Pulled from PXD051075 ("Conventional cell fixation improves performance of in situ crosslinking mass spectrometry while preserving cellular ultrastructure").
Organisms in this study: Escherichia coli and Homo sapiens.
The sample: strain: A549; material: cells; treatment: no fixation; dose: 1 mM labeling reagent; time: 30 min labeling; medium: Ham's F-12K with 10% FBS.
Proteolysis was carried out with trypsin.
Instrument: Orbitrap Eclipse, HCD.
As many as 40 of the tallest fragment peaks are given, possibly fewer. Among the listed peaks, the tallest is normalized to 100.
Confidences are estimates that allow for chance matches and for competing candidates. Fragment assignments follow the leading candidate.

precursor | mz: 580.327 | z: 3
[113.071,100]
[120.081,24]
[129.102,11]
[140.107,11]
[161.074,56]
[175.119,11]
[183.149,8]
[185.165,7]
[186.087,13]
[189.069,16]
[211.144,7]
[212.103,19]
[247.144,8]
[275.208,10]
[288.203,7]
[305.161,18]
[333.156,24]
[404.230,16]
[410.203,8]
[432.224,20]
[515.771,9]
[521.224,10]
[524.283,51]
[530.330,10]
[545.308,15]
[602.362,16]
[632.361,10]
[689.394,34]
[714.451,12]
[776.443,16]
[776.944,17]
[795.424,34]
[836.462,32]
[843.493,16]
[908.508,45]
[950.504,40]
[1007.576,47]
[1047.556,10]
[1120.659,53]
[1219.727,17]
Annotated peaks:
843.493 y6
714.451 y5
175.119 y1
530.330 y4
410.203 b3-17
288.203 y2
Peptide call: QNK(+56.03)LEQVEK(+56.03)ELLR (0.40)